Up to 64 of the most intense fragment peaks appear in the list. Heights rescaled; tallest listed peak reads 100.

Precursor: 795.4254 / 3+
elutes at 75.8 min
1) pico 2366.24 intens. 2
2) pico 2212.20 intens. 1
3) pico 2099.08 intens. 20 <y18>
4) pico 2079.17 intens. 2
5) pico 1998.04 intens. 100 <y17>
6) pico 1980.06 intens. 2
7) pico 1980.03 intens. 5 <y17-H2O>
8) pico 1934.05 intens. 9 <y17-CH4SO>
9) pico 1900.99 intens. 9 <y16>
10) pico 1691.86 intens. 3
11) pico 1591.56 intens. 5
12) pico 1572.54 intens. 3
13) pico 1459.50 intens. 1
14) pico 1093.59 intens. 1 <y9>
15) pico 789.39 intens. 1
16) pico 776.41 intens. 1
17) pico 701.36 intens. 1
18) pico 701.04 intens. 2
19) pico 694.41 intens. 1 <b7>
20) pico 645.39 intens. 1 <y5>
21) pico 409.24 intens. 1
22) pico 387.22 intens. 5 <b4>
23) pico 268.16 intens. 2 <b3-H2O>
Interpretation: ATITPPLPEEIETM(+15.99)TVEQLKK - probable
Monoisotopic mass: 2383.2556 Da
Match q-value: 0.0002
Source protein: Vitellogenin-like (LOC113039913, A0A6P6J7D4)
Residues: 818-838

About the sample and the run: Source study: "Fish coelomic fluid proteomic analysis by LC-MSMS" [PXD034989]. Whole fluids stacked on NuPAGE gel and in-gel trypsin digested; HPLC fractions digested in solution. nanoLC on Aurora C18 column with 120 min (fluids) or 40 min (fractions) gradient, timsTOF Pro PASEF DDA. Proteins were subjected to digestion with trypsin. Measurements were performed with timsTOF Pro as the instrument.